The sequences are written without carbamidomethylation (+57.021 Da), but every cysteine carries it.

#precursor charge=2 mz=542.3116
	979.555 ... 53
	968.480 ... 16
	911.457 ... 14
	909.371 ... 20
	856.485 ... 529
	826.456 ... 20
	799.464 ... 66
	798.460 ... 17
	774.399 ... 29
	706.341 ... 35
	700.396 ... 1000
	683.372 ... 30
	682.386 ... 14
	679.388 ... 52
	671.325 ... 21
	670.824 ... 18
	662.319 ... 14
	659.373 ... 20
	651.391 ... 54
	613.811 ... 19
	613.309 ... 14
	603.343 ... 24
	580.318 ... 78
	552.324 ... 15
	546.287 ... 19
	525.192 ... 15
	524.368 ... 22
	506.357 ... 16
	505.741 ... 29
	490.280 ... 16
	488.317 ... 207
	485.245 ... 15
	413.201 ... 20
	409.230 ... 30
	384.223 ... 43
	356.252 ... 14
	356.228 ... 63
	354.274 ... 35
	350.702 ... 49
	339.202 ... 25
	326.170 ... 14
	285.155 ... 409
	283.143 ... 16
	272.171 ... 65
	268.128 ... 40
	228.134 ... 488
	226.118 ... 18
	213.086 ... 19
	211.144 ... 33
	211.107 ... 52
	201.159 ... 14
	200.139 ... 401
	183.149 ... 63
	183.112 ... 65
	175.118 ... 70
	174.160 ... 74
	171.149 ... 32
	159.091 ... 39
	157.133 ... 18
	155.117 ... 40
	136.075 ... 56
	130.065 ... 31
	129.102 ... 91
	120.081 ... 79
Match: NLGVPDLSLR
Certainty: 0.99
Next best: n/a
PTMs: none
Molecular formula: C47H82N14O15
From protein: Corticosteroid-binding protein (CBP1, P31225)
Position in protein: 135-144
Neutral mass: 1082.609 Da
Order not fixed by the main ion series: N1-L2, L7-L9
Ion assignments: 175.12 y1, 200.14 a2, 211.11 b2-NH3, 213.09 PD internal, 228.13 b2, 268.13 b3-NH3, 285.16 b3, 326.17 PDL internal, 350.70 y6^2+, 356.23 a4, 384.22 b4, 413.20 PDLS internal, 488.32 y4, 603.34 y5, 682.39 y6-H2O, 683.37 y6-NH3, 700.40 y6, 799.46 y7, 856.49 y8

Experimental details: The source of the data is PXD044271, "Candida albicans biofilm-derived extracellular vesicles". Sample species: Candida albicans. The sample: strain: SC5314; material: biofilm-derived extracellular vesicles; medium: RPMI 1640 with HEPES; time: 48 h biofilm growth. The digest was prepared with trypsin. Analysis was carried out on Q Exactive HF.